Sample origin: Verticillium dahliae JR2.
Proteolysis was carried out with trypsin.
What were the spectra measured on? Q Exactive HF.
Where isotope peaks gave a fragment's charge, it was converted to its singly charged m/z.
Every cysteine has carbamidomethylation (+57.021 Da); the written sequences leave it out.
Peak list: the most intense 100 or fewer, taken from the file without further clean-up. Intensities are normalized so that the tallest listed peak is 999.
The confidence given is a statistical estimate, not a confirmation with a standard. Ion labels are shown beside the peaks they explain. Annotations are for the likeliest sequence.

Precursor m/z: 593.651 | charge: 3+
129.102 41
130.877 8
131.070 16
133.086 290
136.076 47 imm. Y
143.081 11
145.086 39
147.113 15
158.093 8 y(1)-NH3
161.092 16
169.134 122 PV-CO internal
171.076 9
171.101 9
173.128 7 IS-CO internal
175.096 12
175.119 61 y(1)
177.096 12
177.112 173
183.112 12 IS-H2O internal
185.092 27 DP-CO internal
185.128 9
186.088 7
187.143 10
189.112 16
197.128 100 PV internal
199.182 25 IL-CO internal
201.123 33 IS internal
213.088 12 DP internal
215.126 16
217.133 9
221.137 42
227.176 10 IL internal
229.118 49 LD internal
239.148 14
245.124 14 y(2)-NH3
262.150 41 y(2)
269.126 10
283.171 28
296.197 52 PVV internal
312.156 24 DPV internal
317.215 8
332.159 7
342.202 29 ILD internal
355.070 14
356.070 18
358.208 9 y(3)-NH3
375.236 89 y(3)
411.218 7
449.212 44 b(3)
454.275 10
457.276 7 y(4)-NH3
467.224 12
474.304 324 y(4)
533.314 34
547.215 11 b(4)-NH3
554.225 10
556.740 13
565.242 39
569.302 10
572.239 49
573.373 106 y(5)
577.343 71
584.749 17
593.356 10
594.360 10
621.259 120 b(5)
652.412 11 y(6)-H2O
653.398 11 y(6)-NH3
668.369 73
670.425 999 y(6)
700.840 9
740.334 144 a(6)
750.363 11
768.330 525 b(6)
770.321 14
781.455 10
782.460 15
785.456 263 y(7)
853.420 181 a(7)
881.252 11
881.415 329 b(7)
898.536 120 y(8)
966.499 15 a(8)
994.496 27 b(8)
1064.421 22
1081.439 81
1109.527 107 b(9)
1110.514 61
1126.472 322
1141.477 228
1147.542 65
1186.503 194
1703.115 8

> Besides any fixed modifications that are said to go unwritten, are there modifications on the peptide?
Yes. Present: deamidation on N4.

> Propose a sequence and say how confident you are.
RYEN[Deamidated]GFILDPVVISR (almost certain)

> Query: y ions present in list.
y1, y2, y3, y4, y5, y6, y7 and y8.